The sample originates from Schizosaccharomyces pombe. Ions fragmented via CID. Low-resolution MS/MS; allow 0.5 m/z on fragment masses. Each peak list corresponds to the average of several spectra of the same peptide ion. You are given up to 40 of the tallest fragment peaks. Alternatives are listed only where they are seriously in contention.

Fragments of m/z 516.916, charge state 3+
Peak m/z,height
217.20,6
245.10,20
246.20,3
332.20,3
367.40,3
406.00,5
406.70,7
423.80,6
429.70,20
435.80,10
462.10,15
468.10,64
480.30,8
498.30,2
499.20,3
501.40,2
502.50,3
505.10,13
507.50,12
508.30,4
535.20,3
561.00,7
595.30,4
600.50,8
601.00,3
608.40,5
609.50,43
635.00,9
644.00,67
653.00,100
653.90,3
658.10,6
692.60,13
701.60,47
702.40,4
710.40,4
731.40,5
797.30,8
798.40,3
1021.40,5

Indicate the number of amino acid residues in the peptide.
14 residues in total.

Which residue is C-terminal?
Lysine, symbol K.

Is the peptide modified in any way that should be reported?
No.

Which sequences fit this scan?
FPSPVSHSDDLYGK
Confidence: 99%

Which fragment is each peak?
653.00: y12^2 | 644.00: y12-H2O^2 | 468.10: y8^2 or y13^3 | 701.60: y13^2 or b13^2 | 609.50: y11^2 | 245.10: b2 | 429.70: y12-H2O^3 | 435.80: y12^3 | 797.30: y7 | 480.30: y4 | 561.00: y10^2 | 217.20: a2 | 1021.40: y9 | 710.40: y6 | 595.30: y5 | 535.20: b10^2 | 332.20: b3 | 798.40: y7 isotope

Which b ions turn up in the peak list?
b2, b3 and b10.